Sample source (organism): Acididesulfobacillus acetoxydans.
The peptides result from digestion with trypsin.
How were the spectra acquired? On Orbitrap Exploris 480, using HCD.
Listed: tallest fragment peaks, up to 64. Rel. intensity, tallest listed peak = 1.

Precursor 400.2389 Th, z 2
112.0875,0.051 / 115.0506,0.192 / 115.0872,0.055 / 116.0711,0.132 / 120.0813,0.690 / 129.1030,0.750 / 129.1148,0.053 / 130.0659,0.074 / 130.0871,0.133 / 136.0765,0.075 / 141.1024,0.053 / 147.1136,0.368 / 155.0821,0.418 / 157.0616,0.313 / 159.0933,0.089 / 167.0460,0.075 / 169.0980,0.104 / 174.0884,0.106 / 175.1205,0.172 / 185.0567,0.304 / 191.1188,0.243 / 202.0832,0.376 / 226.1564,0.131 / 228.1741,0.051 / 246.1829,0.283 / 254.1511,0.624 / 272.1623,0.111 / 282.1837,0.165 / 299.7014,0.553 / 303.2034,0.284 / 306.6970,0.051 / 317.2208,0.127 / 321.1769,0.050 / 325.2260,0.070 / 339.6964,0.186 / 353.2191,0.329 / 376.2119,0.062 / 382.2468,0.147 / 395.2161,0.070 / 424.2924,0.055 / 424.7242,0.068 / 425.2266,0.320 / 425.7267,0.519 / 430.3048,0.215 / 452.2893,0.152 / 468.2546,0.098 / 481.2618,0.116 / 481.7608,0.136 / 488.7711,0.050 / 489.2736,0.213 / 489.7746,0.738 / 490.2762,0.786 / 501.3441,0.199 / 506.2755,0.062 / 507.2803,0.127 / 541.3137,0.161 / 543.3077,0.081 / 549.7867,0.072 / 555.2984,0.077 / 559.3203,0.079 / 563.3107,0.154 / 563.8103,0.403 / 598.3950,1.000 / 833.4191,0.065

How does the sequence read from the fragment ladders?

Precursor m/z 400.2389, charge 2+, neutral mass 798.463 Da.

Stepping through the y ions from the C-terminus, beginning from water plus a proton (19.018):
y1 147.1136: +128.0958 = K
y2 246.1829: +99.0693 = V
y3 317.2208: +71.0379 = A
y4 430.3048: +113.0840 = L/I
y5 501.3441: +71.0393 = A
y6 598.3950: +97.0509 = P
From the last y ion to the intact peptide (MH+): 201.08 = a gap (could be N + S, in either order)

Putting the steps together: [201.08 Da]PALAVK. This is not a full sequence. Each L may be isoleucine.

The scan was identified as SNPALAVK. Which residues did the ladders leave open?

201.08: SN, 201.075 by calculation
The whole peptide comes to 798.460 Da, against 798.463 measured.

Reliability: almost certain, 99%
Annotation: 147.11 -> y1 +K, 246.18 -> y2 +V, 317.22 -> y3 +A, 430.30 -> y4 +L, 501.34 -> y5 +A, 598.40 -> y6 +P, 299.70 -> y6(2+), 202.08 -> b2 +SN, 129.10 -> y1-18, 130.09 -> y1-17, 228.17 -> y2-18, 185.06 -> b2-17, 174.09 -> a2, 282.18 -> internal PAL, 353.22 -> internal PALA, 452.29 -> internal PALAV